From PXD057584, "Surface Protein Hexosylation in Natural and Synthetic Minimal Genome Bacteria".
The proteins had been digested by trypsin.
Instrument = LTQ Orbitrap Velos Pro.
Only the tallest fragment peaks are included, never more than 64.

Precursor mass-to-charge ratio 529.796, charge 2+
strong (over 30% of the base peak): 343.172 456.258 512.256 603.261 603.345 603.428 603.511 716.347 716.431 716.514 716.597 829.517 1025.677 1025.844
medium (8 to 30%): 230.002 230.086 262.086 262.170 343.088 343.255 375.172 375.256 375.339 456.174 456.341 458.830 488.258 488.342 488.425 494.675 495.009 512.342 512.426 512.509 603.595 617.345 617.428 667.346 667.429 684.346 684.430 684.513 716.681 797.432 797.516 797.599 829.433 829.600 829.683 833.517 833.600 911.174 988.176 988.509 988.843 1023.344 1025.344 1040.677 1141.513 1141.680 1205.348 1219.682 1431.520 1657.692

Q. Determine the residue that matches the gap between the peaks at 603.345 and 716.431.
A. They sit 113.086 apart, and that matches leucine or isoleucine (L/I) (residue mass 113.084).

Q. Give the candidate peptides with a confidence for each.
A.
1. DNLLDIISR [very high]

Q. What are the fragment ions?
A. 603.35 [y5+], 716.43 [y6+], 829.52 [y7+], 343.17 [b3+], 456.26 [b4+], 230.09 [b2+], 684.35 [b6+], 667.35 [b6-NH3+], 797.43 [b7+]